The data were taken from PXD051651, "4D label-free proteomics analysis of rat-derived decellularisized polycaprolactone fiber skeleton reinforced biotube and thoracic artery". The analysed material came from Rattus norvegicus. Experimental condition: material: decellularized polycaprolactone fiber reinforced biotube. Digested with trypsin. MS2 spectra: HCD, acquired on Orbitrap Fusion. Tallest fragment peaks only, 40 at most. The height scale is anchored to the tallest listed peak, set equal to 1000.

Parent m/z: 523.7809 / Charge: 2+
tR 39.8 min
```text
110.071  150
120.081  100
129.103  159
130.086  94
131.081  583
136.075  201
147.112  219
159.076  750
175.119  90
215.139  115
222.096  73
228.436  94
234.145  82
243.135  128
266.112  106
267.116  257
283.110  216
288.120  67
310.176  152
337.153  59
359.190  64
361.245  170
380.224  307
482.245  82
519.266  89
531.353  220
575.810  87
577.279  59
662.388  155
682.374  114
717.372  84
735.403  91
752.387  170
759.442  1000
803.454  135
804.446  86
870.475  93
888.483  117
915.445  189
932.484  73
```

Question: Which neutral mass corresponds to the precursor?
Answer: The calculation (m/z − 1.00728) × 2 returns 1045.547 Da.

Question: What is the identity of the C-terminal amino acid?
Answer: Lysine (K)

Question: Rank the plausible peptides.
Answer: SAEPMGITLK - confident, 99%

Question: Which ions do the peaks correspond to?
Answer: 147.112 y1+, 361.245 y3+, 531.353 y5+, 662.388 y6+, 759.442 y7+, 380.224 y7++, 888.483 y8+, 159.076 b2+, 288.120 b3+, 129.103 y1-H2O+, 130.086 y1-NH3+, 870.475 y8-H2O+, 131.081 a2+, 215.139 int(IT)